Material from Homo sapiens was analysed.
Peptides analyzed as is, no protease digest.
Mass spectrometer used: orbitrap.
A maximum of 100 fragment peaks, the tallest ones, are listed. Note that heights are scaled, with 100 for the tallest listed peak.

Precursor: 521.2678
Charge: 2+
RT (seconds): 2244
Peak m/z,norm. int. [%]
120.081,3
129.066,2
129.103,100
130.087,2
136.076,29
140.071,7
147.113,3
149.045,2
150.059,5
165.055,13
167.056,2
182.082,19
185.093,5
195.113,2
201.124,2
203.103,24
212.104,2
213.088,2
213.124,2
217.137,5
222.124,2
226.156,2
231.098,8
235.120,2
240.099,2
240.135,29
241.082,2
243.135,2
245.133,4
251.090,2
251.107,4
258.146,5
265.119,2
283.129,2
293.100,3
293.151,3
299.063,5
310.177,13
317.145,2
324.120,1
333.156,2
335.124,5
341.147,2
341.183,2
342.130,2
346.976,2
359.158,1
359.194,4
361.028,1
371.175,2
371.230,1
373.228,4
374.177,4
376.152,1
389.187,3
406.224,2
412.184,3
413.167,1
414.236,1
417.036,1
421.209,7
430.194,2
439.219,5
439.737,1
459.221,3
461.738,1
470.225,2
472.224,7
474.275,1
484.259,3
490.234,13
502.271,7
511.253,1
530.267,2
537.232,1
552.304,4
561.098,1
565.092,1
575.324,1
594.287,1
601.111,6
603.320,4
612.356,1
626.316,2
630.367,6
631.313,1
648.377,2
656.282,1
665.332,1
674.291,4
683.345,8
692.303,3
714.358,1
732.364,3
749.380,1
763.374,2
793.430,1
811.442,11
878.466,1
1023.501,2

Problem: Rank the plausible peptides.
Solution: TEKMIEKY (0.99)

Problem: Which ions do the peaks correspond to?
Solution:
m/z 182.082: y1 +Y
m/z 310.177: y2 +K
m/z 439.219: y3 +E
m/z 552.304: y4 +I
m/z 683.345: y5 +M
m/z 811.442: y6 +K
m/z 406.224: y6(2+)
m/z 231.098: b2 +TE
m/z 359.194: b3 +K
m/z 490.234: b4 +M
m/z 603.320: b5 +I
m/z 732.364: b6 +E
m/z 293.151: y2-NH3
m/z 421.209: y3-H2O
m/z 665.332: y5-H2O
m/z 793.430: y6-H2O
m/z 461.738: y7-H2O(2+)
m/z 213.088: b2-H2O
m/z 341.183: b3-H2O
m/z 472.224: b4-H2O
m/z 203.103: a2
m/z 575.324: a5
m/z 371.175: internal EKM-H2O
m/z 371.230: internal IEK
m/z 373.228: internal KMI
m/z 374.177: internal MIE
m/z 389.187: internal EKM
m/z 502.271: internal EKMI
m/z 136.076: imm(Y)

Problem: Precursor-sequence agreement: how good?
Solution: The theoretical m/z is 521.2679, which gives an error of -0.2 ppm.